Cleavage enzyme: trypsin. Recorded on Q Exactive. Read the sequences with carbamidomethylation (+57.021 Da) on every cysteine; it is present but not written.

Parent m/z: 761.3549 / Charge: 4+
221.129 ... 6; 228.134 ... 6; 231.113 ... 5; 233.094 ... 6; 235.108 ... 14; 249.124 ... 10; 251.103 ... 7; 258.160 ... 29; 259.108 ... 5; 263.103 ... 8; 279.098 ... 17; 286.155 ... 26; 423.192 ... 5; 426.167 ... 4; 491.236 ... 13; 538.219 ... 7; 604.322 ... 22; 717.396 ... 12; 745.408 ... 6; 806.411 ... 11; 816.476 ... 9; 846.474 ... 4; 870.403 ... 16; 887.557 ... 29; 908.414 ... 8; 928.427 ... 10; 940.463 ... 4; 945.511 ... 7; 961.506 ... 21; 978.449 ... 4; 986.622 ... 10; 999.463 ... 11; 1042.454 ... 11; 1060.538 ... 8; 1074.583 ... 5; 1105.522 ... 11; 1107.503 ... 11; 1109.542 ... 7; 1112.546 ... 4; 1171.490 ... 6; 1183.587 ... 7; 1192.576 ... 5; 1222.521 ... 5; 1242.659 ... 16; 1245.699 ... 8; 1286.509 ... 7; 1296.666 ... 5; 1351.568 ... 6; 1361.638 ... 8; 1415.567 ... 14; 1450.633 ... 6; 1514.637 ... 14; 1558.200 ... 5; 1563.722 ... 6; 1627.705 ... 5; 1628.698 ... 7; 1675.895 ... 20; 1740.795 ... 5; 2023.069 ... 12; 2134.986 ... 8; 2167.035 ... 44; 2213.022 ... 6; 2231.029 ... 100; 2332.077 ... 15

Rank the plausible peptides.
{"VWYDFTPANAHLIVEDEGDGFKDM(ox)EK": 0.99}

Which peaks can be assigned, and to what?
423.19: y3+, 538.22: y4+, 870.40: y7+, 1042.45: y9+, 1171.49: y10+, 1286.51: y11+, 1415.57: y12+, 1514.64: y13+, 1627.71: y14+, 1740.80: y15+, 2231.03: y20+, 2332.08: y21+, 286.16: b2+, 978.45: y9-CH4SO+, 1222.52: y11-CH4SO+, 1351.57: y12-CH4SO+, 1450.63: y13-CH4SO+, 1563.72: y14-CH4SO+, 2167.04: y20-CH4SO+, 1107.50: y20-NH3++, 258.16: a2+, 426.17: int YDF, 491.24: int PANAH, 604.32: int PANAHL, 1628.70: y14+ 13C

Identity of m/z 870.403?
You are looking at y7+ at m/z 870.403, which corresponds to the last 7 residues (GFKDMEK), charge 1+.

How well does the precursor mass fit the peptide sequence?
The calculated m/z is 761.3511, so the error is +5.0 ppm.

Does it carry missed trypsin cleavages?
The count is 1, after K22.

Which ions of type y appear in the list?
y3, y4, y7, y9, y10, y11, y12, y13, y14, y15, y20 and y21.